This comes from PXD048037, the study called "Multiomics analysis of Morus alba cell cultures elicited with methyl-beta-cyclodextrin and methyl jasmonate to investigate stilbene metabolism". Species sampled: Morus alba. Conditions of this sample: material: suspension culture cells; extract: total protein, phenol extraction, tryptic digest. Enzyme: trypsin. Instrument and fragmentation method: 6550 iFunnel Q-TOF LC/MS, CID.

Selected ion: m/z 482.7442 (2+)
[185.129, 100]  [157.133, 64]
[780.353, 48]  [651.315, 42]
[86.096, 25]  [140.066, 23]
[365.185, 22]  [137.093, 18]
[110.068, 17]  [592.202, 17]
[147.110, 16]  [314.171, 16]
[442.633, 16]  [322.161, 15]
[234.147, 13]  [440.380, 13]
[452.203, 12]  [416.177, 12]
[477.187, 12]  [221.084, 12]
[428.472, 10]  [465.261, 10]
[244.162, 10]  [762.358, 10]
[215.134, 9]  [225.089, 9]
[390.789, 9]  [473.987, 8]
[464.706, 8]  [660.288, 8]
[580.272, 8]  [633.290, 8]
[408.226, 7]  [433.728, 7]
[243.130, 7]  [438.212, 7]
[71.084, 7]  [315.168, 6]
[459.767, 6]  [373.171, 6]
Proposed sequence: ALEATNMSK 99%
Mods: none
Molecular formula: C39H69N11O15S
Mass error: +4.5 ppm
Share of listed intensity explained: 58%
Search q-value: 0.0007
From protein: Arginine/serine-rich-splicing factor RSP40 (L484_015733, W9S7E2)
Precursor neutral mass: 963.474 Da
Residues the ladder does not order: A1-L2, T5-N6
Ions assigned: imm(L/I) at 86.096; y1 at 147.110; a2 at 157.133; b2 at 185.129; y2 at 234.147; b3 at 314.171; y3 at 365.185; int. EATN at 416.177; y8-H2O++ at 438.212; y5 at 580.272; y6-H2O at 633.290; y6 at 651.315; y7-H2O at 762.358; y7 at 780.353